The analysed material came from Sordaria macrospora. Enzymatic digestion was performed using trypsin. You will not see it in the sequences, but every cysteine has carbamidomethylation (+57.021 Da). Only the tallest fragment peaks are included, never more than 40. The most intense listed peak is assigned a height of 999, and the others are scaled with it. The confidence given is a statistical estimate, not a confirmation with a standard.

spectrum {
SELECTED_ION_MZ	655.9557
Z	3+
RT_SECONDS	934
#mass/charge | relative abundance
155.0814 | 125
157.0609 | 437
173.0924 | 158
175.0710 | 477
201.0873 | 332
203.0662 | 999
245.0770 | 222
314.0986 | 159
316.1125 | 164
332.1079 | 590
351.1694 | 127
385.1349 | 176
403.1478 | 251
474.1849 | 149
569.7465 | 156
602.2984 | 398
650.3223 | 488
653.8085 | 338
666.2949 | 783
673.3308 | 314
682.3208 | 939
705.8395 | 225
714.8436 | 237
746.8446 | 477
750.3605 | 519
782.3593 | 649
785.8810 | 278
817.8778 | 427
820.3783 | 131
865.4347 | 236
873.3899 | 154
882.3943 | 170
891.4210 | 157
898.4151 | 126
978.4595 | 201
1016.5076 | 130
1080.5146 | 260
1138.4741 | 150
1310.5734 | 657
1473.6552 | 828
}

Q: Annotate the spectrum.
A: y3 +GM[+15.9949]K = 351.1694, y6 +PSM = 666.2949, y8 +KA = 865.4347, y10 +SQ = 1080.5146, y12++ +PE = 653.8085, y13++ +G = 682.3208, y14++ +E = 746.8446, y15++ +A = 782.3593, y16++ +A = 817.8778, y17++ +E = 882.3943, b2 +SD = 203.0662, b3 +E = 332.1079, b4 +A = 403.1478, b5 +A = 474.1849, y6-CH4SO = 602.2984, y7-CH4SO = 673.3308, y13-CH4SO++ = 650.3223, y14-CH4SO++ = 714.8436, y15-CH4SO++ = 750.3605, y16-CH4SO++ = 785.8810, y17-H2O++ = 873.3899, b3-H2O = 314.0986, b4-H2O = 385.1349, a2 = 175.0710, internal GP = 155.0814, internal EA-CO = 173.0924, internal EA = 201.0873, internal DE = 245.0770, internal DEA = 316.1125

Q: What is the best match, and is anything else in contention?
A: SDEAAEGPESQKAPSMGM[+15.9949]K 95%

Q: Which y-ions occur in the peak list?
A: y3, y6, y8, y10, y12, y13, y14, y15, y16 and y17.

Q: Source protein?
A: Proline--tRNA ligase (SMACR_01158, A0A8S8ZFQ8), residues 486 to 504.

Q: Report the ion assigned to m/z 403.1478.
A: m/z: 403.1478 | Ion: b4 | Description: the first 4 residues (SDEA), charge 1+